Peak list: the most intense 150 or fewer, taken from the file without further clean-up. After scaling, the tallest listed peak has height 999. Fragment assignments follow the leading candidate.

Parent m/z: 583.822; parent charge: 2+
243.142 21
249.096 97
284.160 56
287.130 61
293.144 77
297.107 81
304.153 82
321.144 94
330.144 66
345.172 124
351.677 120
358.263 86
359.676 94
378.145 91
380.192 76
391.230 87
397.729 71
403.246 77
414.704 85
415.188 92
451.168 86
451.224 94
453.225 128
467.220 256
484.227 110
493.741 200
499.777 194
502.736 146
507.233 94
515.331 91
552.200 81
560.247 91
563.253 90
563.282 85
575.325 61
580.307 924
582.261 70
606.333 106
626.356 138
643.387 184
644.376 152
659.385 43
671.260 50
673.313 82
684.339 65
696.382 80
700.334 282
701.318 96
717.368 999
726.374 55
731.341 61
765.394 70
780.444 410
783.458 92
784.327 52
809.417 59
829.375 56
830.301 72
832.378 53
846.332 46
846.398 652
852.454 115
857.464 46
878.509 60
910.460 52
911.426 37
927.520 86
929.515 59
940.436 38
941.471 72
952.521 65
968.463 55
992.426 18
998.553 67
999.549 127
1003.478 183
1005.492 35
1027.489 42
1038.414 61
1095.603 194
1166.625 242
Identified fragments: 515.331 is y4, 643.387 is y5, 780.444 is y6, 927.520 is y7, 998.553 is y8, 499.777 is y8++, 1095.603 is y9, 765.394 is b7, 626.356 is y5-NH3
First choice: APAFHQLVQR
How sure: 0.90
Also possible: nothing close
PTMs: none; Monoisotopic mass: 1165.6356 Da; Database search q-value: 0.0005; From protein: Zinc finger SWIM domain-containing protein 8 (Zswim8, Q3UHH1); Protein's organism: Mus musculus; Order not shown by the fragments: V8-R10

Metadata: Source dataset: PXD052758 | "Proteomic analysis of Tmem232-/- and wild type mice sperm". The sample was taken from Mus musculus. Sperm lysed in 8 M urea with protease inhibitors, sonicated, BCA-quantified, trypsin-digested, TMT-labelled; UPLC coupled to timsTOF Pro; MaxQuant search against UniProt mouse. Cleavage enzyme: trypsin. Run on timsTOF Pro. The software merged each recognised isotope cluster into one peak at charge 1.